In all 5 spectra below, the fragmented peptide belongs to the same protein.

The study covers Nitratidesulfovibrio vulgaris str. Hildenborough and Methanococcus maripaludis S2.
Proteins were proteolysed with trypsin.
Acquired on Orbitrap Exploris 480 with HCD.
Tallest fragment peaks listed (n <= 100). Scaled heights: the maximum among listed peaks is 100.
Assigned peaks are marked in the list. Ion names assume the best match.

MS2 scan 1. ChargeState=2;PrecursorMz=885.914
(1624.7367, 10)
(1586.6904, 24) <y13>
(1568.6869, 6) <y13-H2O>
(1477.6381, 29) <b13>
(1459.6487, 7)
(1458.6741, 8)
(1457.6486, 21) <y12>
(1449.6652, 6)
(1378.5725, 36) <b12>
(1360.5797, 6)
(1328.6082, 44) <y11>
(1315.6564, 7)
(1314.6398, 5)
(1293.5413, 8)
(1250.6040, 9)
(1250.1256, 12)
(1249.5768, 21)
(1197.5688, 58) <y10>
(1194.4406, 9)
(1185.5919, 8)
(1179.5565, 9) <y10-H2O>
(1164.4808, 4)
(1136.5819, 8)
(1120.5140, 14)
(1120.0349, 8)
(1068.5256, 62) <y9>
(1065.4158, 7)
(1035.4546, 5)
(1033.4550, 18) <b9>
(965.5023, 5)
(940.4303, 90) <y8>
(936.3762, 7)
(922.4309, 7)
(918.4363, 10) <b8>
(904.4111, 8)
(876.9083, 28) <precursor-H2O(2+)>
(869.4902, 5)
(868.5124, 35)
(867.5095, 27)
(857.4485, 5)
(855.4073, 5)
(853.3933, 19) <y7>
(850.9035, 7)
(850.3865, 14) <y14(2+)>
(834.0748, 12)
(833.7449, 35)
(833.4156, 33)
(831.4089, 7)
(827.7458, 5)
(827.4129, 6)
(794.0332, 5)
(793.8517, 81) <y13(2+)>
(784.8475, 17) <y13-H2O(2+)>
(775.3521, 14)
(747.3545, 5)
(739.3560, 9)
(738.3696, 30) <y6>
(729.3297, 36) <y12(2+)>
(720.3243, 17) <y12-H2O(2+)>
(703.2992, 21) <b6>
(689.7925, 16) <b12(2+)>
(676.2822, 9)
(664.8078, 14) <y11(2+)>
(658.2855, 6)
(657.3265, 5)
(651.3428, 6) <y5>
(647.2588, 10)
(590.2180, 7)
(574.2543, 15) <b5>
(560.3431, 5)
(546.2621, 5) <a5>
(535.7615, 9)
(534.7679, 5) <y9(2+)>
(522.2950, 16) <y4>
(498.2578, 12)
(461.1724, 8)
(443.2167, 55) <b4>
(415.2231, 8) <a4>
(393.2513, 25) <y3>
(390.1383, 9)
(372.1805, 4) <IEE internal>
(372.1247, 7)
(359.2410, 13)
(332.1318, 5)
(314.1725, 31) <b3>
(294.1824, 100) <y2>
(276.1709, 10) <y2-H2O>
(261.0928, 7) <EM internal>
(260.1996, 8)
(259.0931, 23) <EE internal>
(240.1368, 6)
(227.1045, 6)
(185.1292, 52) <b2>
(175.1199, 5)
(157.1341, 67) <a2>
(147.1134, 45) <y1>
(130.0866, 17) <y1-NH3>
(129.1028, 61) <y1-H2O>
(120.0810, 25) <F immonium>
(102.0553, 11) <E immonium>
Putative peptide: AIEEMEKSDSEEVFK
Assignment confidence: 0.99
Lower-ranked matches: none

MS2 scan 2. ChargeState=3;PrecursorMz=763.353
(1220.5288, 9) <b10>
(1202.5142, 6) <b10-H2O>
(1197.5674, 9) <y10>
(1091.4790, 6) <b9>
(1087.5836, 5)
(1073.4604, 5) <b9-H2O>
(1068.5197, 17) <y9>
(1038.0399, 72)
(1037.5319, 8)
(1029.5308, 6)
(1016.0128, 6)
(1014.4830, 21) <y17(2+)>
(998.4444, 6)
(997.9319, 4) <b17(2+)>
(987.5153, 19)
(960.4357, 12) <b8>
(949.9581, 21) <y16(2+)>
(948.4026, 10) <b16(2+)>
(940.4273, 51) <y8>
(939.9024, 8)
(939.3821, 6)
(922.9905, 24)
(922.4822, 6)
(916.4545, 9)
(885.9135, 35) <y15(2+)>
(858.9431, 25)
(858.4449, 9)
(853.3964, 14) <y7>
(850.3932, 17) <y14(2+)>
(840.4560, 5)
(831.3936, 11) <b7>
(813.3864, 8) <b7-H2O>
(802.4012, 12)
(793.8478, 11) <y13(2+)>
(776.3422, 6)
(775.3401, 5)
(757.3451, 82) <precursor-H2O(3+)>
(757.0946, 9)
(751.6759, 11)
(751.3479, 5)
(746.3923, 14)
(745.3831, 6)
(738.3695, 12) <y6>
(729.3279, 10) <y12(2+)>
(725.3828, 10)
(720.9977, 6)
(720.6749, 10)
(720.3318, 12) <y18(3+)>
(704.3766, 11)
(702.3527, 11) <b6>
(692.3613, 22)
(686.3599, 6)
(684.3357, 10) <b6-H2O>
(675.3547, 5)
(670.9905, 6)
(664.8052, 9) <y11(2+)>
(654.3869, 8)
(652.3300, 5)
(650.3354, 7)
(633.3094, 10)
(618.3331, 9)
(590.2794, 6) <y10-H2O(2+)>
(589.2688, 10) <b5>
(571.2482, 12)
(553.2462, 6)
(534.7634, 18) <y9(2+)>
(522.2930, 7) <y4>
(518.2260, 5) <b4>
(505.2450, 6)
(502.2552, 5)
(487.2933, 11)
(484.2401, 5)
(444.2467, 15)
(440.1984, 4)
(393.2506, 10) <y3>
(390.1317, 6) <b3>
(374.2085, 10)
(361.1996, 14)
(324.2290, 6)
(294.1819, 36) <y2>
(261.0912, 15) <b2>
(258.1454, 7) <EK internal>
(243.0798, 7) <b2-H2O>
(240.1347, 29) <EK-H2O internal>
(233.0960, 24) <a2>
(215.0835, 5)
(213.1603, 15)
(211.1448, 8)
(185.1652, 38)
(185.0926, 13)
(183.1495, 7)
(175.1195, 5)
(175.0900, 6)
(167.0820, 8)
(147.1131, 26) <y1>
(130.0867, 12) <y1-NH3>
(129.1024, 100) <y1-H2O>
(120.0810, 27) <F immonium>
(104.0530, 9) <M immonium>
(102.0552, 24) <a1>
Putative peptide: EMEKAIEEMEKSDSEEVFK
Assignment confidence: 0.99
Lower-ranked matches: none

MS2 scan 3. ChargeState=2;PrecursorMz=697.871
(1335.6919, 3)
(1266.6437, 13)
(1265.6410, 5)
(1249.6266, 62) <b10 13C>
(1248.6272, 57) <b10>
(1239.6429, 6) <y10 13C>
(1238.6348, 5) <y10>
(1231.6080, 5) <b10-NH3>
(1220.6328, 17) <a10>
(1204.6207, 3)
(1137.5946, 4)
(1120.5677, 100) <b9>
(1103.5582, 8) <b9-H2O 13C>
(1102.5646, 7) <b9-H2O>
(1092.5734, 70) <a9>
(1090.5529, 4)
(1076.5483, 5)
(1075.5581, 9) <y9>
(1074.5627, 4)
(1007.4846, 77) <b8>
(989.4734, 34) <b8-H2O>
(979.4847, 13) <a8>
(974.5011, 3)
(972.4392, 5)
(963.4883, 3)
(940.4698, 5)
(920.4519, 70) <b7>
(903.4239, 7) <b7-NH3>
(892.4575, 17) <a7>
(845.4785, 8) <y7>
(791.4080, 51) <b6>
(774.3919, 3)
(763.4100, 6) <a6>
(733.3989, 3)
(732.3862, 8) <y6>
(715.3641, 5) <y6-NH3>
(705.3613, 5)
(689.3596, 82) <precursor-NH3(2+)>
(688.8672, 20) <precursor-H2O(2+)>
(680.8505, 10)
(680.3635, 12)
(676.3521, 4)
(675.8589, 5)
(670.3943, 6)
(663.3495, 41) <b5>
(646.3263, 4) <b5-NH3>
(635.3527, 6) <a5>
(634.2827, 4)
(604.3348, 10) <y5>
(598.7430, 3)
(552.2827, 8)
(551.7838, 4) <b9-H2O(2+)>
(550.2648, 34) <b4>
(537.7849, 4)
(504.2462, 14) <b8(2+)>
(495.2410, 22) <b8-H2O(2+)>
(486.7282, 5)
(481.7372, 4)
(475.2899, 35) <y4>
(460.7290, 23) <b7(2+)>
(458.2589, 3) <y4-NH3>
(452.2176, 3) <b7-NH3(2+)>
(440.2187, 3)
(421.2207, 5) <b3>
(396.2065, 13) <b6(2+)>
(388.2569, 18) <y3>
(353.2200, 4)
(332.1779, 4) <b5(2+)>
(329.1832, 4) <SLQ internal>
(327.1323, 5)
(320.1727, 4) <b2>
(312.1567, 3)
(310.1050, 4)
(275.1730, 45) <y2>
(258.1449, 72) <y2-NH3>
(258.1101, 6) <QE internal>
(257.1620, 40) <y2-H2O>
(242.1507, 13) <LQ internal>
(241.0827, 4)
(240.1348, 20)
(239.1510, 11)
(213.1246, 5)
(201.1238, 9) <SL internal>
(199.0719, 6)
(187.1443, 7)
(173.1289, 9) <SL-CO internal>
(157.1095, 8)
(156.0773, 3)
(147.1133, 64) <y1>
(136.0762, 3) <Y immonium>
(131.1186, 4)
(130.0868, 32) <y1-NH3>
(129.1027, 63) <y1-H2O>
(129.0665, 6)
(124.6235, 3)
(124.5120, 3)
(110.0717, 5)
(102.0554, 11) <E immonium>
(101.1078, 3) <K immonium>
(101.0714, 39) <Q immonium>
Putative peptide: RYTELQESLQK
Assignment confidence: 0.99
Lower-ranked matches: none

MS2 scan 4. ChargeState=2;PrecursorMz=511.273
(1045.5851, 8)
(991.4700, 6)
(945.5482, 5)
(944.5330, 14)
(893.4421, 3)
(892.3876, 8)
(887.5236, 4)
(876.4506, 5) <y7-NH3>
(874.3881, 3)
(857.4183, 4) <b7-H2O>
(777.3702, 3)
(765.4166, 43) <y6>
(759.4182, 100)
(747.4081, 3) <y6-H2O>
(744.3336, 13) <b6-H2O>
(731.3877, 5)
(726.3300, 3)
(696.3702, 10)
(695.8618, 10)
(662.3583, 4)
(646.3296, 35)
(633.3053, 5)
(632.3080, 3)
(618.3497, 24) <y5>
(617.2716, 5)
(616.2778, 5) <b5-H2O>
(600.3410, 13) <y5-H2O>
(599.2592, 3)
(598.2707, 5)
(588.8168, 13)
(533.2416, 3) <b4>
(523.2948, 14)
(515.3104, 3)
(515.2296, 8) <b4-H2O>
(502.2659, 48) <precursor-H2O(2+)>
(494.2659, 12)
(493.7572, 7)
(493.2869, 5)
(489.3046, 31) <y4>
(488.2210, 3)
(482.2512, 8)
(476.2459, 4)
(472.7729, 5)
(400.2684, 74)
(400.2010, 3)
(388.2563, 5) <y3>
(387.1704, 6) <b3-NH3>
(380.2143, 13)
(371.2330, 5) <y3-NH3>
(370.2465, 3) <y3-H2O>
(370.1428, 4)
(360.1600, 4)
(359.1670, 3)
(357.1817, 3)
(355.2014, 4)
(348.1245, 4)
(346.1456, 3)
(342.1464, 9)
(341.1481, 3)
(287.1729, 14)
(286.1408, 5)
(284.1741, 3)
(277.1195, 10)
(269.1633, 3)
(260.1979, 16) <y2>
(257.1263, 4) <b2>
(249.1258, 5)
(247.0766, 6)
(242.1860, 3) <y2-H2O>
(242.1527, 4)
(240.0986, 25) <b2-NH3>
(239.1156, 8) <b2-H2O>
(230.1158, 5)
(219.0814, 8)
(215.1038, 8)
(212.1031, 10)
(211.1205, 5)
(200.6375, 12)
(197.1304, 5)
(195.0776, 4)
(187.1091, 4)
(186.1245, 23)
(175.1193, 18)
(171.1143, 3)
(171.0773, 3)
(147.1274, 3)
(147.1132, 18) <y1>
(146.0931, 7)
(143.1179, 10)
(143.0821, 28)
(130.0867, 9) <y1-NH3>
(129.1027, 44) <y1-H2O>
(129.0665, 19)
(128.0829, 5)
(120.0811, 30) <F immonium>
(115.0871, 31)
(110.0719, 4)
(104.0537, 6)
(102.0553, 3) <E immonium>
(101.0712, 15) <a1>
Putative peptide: QQFETQLK
Assignment confidence: 0.99
Lower-ranked matches: none
Probable co-eluting peptide: AAVDMTGKPFDPKR (3+, m/z 511.60): b2 143.0821, y1 175.1193, b3 242.1527, y3 400.2684, b5 488.2210, y6 759.4182, y8 944.5330, y9 1045.5851

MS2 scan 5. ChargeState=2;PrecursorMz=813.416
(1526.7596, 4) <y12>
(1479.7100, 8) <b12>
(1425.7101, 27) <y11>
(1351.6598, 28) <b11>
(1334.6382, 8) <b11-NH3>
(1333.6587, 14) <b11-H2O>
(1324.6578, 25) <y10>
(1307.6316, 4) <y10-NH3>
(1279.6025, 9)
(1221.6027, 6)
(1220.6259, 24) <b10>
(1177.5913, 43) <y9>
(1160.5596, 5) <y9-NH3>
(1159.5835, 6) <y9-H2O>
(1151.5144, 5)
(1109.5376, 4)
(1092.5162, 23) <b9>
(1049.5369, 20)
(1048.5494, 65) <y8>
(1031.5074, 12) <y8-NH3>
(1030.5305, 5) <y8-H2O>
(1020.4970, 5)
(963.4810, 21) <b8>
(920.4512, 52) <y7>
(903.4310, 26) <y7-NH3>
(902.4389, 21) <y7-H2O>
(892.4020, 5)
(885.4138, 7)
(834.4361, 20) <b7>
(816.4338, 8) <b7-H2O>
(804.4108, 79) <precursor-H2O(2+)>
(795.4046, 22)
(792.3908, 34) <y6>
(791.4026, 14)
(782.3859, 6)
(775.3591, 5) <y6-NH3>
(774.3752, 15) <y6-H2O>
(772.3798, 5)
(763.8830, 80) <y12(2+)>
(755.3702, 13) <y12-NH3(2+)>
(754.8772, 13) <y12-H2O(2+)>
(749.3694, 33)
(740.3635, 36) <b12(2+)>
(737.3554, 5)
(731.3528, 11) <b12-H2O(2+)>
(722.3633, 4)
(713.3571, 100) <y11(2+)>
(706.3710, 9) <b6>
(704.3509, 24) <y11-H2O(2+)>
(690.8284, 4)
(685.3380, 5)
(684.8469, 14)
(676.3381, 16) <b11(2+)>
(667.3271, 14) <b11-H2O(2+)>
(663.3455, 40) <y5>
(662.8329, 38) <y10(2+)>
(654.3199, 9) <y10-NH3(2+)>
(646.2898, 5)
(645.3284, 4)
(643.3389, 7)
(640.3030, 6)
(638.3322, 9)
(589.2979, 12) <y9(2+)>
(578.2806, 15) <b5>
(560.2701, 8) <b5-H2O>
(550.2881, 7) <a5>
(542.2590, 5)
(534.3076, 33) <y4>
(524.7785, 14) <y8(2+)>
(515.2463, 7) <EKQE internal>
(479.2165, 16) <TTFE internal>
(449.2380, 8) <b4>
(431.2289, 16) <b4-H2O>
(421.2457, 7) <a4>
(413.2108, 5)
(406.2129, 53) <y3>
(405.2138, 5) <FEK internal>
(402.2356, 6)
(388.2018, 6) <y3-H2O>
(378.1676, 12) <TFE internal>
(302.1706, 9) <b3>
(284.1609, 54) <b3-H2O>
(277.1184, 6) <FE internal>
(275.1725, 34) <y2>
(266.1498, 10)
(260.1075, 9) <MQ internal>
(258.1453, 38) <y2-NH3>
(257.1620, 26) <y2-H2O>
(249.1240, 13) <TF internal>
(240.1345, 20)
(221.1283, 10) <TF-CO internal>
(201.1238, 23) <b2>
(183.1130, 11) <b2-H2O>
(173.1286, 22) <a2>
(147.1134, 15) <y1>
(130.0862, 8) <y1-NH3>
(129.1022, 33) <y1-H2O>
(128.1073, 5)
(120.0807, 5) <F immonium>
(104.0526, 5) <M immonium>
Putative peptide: VTTFEKQEEKMQK
Assignment confidence: 0.99
Lower-ranked matches: none

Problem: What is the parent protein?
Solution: Prefoldin subunit beta (pfdB, Q6M0M5, Methanococcus maripaludis).

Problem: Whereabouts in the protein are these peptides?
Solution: QQFETQLK (29-36), EMEKAIEEMEKSDSEEVFK (37-55), AIEEMEKSDSEEVFK (41-55), VTTFEKQEEKMQK (84-96), RYTELQESLQK (97-107).

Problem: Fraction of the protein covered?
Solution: 51 out of 113 residues (45%).